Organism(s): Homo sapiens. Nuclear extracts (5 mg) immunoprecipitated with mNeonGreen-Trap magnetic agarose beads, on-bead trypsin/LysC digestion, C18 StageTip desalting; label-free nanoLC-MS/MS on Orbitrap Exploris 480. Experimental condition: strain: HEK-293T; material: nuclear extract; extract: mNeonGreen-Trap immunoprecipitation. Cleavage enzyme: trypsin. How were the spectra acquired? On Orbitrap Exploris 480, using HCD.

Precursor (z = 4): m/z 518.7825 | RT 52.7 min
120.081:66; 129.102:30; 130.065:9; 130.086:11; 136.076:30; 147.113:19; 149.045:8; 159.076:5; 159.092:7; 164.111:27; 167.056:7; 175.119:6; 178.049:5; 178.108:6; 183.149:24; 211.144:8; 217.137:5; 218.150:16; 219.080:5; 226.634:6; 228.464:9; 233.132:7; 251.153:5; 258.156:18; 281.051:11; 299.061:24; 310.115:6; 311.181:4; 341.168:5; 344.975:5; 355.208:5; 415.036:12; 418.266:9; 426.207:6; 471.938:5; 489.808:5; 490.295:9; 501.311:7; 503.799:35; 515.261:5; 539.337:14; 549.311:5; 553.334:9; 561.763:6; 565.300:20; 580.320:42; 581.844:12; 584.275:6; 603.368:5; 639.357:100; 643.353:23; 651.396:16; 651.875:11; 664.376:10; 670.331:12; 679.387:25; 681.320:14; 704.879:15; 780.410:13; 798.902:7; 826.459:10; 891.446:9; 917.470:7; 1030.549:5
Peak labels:
y1 +K: 147.113
y4 +ATV: 418.266
y5 +M[Oxidation]: 565.300
y6 +V: 664.376
b3^2 +GRL: 164.111
b10^2: 503.799
b11^2 +V: 553.334
b12^2 +G: 581.844
b13^2 +D: 639.357
b14^2 +M: 704.879
y1-H2O: 129.102
y1-NH3: 130.086
Putative peptide: GRLNRLPAAGVGDMVM[Oxidation]ATVK
How sure: fairly confident
Other possibilities: none found
Error: -1.0 ppm
Explained intensity: 34%
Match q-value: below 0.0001
Source protein: Large ribosomal subunit protein uL14 (RPL23, P62829)
Protein positions: 47-66
Order not shown by the fragments: G1-L3, N4-G10, A17-V19